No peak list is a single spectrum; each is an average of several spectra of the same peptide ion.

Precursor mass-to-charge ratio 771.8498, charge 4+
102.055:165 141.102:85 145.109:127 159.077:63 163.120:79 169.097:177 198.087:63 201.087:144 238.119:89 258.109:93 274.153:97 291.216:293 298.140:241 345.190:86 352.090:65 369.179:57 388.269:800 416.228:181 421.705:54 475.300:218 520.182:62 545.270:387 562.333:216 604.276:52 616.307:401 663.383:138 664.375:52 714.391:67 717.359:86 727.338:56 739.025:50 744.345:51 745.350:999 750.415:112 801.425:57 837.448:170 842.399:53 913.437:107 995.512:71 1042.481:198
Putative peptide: [iTRAQ4plex]-EAAEAEPAEPSS[Phospho]PAAEAEGASASSTSSPK[iTRAQ4plex] (prob. 0.75); else [iTRAQ4plex]-EAAEAEPAEPS[Phospho]SPAAEAEGASASSTSSPK[iTRAQ4plex] (prob. 0.20)
The doubt is over which residue is modified.
Peak assignments under the best match:
imm E: 102.06
int PA-CO: 141.10
intact tag: 145.11
int AS: 159.08
int PA: 169.10
int AE: 201.09
int AEG: 258.11
b1: 274.15
y1: 291.22
int AEP: 298.14
b2: 345.19
int PSS[Phospho]: 352.09
int AEPA: 369.18
y2: 388.27
b3: 416.23
y3: 475.30
int PSS[Phospho]PA: 520.18
b4: 545.27
y4: 562.33
b5: 616.31
y5: 663.38
y5 13C: 664.38
a6: 717.36
b6-H2O: 727.34
b6: 745.35
y6: 750.42
y7: 837.45
b7: 842.40
b8: 913.44
y9: 995.51
b9: 1042.48

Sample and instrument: The sample analysed here came from Mus musculus. How were the ions fragmented? By HCD.